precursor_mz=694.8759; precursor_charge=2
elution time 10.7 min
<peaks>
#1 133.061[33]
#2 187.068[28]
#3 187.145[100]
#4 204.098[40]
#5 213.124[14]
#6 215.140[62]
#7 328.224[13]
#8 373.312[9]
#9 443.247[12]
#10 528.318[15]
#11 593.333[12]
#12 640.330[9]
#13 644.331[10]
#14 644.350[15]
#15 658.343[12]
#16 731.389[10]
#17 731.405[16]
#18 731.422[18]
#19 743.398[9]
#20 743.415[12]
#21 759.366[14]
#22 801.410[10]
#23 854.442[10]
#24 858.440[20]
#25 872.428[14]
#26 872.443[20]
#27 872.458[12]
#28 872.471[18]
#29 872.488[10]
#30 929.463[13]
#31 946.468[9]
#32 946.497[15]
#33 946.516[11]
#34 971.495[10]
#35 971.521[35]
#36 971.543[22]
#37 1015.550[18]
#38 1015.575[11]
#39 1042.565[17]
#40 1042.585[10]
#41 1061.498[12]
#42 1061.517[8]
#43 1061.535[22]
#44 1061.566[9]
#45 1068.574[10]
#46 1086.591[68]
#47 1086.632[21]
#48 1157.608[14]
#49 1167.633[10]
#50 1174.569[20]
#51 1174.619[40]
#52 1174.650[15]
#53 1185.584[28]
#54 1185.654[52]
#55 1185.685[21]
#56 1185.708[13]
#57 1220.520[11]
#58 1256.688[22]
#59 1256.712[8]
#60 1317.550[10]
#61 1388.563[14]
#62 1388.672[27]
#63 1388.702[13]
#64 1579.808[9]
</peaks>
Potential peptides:
#1 TILDSQGKTAAVAN (prob. 99%)
PTMs: none; Calculated monoisotopic mass: 1387.7307 Da; Error: +4.7 ppm; Cleavages seen: 9 of 13; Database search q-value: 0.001; From protein: UDP-glucose:glycoprotein glucosyltransferase 1 (UGGT1, Q9NYU2); Position in protein: 724-737; Stretches of unproven order: S5-Q6, G7-A10
Assignments: y1 at 133.061, y2-NH3 at 187.068, a2 at 187.145, y2 at 204.098, b2 at 215.140, b3 at 328.224, b4 at 443.247, b12^2 at 593.333, b6-H2O at 640.330, y13^2 at 644.350, b6 at 658.343, y8 at 731.405, y10-NH3 at 929.463, y10 at 946.497, b10 at 1015.550, y11 at 1061.517, b11-H2O at 1068.574, b11 at 1086.591, b12-H2O at 1167.633, y12 at 1174.619, b12 at 1185.654, b13 at 1256.688

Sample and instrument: This one is from Homo sapiens. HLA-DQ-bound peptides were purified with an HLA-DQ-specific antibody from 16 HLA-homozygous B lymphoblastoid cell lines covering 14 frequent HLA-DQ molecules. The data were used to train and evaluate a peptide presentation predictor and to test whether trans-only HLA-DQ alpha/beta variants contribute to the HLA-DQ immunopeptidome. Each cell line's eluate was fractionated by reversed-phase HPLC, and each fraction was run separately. Experimental condition: run type: fraction series; strain: IHW09090; material: HLA-homozygous B lymphoblastoid cells; medium: RPMI with 15% fetal bovine serum and sodium pyruvate; extract: HLA-DQ-bound peptides (SPVL3 antibody affinity eluate); fraction: RP-HPLC fraction 17. Which protease was used? None; the peptides were measured undigested. MS/MS acquired on TripleTOF 5600.